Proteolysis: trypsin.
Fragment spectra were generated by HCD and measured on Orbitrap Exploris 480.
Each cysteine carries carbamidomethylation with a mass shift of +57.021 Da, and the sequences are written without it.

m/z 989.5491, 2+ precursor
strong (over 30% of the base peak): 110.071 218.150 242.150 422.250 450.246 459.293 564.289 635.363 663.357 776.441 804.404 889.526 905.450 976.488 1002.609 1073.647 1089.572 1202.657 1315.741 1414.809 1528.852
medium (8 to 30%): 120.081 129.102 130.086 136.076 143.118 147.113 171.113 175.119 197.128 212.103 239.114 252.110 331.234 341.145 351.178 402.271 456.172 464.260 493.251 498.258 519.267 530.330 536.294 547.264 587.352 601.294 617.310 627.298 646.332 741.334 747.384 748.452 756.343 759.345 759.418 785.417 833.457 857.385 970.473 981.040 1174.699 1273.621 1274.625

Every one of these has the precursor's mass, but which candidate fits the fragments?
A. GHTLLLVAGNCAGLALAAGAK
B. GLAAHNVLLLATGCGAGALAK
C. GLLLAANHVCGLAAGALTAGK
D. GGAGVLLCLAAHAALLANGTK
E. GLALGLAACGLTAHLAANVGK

B, namely GLAAHNVLLLATGCGAGALAK. Matched b and y ions per candidate: 3 for A, 27 for B, 5 for C, 1 for D and 3 for E.

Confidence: 0.99
Annotation: 147.11 -> y1 | 218.15 -> y2 | 331.23 -> y3 | 402.27 -> y4 | 459.29 -> y5 | 530.33 -> y6 | 587.35 -> y7 | 747.38 -> y8 | 804.40 -> y9 | 905.45 -> y10 | 976.49 -> y11 | 1089.57 -> y12 | 1202.66 -> y13 | 1315.74 -> y14 | 1414.81 -> y15 | 1528.85 -> y16 | 833.46 -> y17++ | 171.11 -> b2 | 242.15 -> b3 | 450.25 -> b5 | 564.29 -> b6 | 663.36 -> b7 | 776.44 -> b8 | 889.53 -> b9 | 1002.61 -> b10 | 1073.65 -> b11 | 1174.70 -> b12 | 129.10 -> y1-H2O | 130.09 -> y1-NH3 | 547.26 -> b6-NH3 | 646.33 -> b7-NH3 | 759.42 -> b8-NH3 | 143.12 -> a2 | 422.25 -> a5 | 536.29 -> a6 | 635.36 -> a7 | 748.45 -> a8 | 981.04 -> prec-NH3++ | 252.11 -> internal HN | 351.18 -> internal HNV | 464.26 -> internal HNVL | 110.07 -> imm. H